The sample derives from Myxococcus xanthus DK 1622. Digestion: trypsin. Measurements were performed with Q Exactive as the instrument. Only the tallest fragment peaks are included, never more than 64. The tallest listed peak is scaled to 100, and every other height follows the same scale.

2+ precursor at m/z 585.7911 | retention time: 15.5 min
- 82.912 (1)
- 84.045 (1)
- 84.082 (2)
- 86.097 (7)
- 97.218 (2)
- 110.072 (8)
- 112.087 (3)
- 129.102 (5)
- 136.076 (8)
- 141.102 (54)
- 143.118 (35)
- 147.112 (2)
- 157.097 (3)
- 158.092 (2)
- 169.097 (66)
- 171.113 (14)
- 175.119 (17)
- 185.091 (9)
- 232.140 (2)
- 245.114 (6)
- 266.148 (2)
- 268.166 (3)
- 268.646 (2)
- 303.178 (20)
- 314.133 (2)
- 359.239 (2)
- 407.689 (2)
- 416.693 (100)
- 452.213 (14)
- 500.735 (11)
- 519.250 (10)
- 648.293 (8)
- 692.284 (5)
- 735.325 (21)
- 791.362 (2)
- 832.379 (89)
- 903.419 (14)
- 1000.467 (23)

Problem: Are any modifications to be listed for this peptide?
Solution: None to report.

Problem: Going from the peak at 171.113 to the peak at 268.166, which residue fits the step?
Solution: Peak-to-peak difference 97.053; matches proline (P), residue mass 97.053.

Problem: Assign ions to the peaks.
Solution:
y1 +R 175.119
y3 +GA 303.178
y5 +TD 519.250
y6 +E 648.293
y7 +S 735.325
y8 +P 832.379
y8 2+ 416.693
y9 +A 903.419
y9 2+ 452.213
y10 +P 1000.467
y10 2+ 500.735
b2 +AV 171.113
b3 +P 268.166
y1-NH3 158.092
y8-H2O 2+ 407.689
a2 143.118
internal PA-CO 141.102
internal PS-CO 157.097
internal PA 169.097
internal PS 185.091
internal PAP 266.148
internal PSE 314.133
imm. E-H2O 84.045
imm. R-NH3 112.087

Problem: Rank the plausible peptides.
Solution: AVPAPSETDGAR
Match probability: 0.99
Other possibilities: none

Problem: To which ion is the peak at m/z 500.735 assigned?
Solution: Assignment for m/z 500.735: y10 2+, i.e. the last 10 residues (PAPSETDGAR), charge 2+.

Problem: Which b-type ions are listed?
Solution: b2 and b3.